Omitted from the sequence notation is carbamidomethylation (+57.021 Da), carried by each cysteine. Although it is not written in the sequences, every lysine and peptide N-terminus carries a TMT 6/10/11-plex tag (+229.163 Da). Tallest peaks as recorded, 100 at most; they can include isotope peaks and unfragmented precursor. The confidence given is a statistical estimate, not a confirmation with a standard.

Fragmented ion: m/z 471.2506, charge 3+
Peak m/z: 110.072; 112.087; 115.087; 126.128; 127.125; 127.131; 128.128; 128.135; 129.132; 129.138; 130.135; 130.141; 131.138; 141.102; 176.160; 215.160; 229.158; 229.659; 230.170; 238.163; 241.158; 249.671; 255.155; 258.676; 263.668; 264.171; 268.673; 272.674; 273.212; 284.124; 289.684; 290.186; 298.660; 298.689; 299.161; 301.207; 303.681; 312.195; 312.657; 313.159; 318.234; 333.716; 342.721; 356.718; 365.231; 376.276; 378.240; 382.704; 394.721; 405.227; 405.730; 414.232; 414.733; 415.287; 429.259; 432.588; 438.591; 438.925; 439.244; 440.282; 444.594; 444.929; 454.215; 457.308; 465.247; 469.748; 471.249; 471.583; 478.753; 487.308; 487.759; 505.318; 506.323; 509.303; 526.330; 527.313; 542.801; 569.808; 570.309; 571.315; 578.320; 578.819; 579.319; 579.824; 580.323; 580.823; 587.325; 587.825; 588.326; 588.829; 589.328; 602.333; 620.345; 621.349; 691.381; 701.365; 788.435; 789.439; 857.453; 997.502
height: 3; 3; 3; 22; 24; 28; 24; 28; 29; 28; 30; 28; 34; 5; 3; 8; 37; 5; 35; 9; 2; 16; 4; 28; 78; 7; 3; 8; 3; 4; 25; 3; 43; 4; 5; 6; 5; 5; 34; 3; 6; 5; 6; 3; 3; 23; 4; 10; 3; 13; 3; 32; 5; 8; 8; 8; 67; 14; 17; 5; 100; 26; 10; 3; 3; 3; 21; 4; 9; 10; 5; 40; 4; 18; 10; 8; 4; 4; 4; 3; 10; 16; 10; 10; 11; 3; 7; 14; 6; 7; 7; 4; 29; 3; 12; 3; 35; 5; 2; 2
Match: ARS(ph)PADEK, 0.99
Modifications: phosphorylation on S3
Theoretical neutral mass: 1410.7274 Da
Matched intensity: 58%
Labelled peaks:
  112.09 imm(R-NH3)
  126.13 reporter
  127.13 reporter
  127.13 reporter
  128.13 reporter
  128.14 reporter
  129.13 reporter
  129.14 reporter
  130.14 reporter
  130.14 reporter
  131.14 reporter
  229.16 b2++
  229.66 b2++ M+1
  230.17 whole tag
  263.67 b3-H3PO4++
  264.17 b3-H3PO4++ M+1
  273.21 a1
  284.12 int(PAD)
  301.21 b1
  312.20 b4-H3PO4++
  312.66 b3++
  313.16 b3++ M+1
  376.28 y1
  394.72 y5++
  405.23 b6-H3PO4++
  405.73 b6-H3PO4++ M+1
  438.59 p-H3PO4+++
  438.93 p-H3PO4+++ M+1
  440.28 b2-NH3
  454.22 b6++
  457.31 b2
  465.25 p-H2O+++
  471.25 p+++
  471.58 p+++ M+1
  487.31 y2-H2O
  505.32 y2
  506.32 y2 M+1
  526.33 b3-H3PO4
  602.33 y3-H2O
  620.35 y3
  621.35 y3 M+1
  691.38 y4
  788.44 y5
  789.44 y5 M+1
  857.45 y6-H3PO4

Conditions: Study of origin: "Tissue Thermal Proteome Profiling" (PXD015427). The specimen is from Rattus norvegicus. Peptides were generated by digestion with trypsin. The instrument was Q Exactive, and the fragmentation method was HCD.